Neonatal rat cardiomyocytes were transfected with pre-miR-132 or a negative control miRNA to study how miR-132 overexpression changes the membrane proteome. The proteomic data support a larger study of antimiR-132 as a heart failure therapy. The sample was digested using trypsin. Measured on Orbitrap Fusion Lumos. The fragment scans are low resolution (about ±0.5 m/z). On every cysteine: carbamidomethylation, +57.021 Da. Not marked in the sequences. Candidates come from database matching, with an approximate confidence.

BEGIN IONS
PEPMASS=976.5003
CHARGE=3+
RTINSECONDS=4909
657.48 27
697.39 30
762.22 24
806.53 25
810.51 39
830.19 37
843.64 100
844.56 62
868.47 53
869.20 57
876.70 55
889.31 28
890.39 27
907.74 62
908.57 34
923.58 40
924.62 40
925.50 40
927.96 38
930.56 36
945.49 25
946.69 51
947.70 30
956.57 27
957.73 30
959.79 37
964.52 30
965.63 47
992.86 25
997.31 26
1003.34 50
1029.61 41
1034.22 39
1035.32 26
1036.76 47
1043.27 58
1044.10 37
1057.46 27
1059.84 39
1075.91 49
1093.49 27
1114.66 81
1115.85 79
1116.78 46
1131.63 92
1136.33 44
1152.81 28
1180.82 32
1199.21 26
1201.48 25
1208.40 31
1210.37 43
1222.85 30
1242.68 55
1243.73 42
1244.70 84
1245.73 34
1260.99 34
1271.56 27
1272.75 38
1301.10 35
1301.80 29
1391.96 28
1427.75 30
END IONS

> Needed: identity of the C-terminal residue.
Residue: lysine (K).

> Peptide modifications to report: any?
The answer is no.

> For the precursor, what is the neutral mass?
With 1.00728 as the proton mass, (m/z − 1.00728) × 3 = 2926.479 Da.

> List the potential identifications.
- KEEPNVLLLDAGDQYQGTIWFTVYK 99%

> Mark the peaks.
843.64 b15(2+) or y6; 1114.66 y9; 907.74 b16(2+); 1043.27 b19(2+); 1242.68 y10; 946.69 y16(2+); 1003.34 y17(2+); 1036.76 b9; 1136.33 b20(2+); 1243.73 y10 isotope; 923.58 b8; 810.51 b7; 1059.84 y18(2+); 1222.85 y21(2+) or b11; 697.39 b6; 889.31 y15(2+); 657.48 y5; 1271.56 y22(2+); 956.57 y7; 762.22 b14(2+)

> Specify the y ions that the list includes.
y5, y7, y9, y10, y15, y16, y17, y18 and y22.